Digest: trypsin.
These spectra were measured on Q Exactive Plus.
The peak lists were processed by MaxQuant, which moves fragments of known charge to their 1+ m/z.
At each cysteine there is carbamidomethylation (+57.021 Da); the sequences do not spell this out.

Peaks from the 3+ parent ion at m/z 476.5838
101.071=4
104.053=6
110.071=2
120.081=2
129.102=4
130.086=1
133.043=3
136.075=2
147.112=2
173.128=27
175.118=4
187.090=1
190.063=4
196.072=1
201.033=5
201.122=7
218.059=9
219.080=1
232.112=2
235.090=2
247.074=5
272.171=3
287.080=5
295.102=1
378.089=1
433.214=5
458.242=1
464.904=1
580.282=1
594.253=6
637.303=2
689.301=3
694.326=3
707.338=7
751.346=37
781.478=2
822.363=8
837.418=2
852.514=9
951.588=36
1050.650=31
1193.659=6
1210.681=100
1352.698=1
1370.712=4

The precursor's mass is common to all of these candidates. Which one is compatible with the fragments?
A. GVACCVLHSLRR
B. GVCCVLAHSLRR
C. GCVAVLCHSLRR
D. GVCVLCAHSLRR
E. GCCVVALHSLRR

Option E, GCCVVALHSLRR.

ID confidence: confident
Ion assignments: y10 at 1210.681, y8 at 951.588, y9 at 1050.650, internal SL-28 at 173.128, b2 at 218.059, y7 at 852.514, internal SL at 201.122, y10-17 at 1193.659, y11 at 1370.712, y1 at 175.118, a2 at 190.063, imm. C(cam) at 133.043, y6 at 781.478, imm. H at 110.071, b3 at 378.089, y11-18 at 1352.698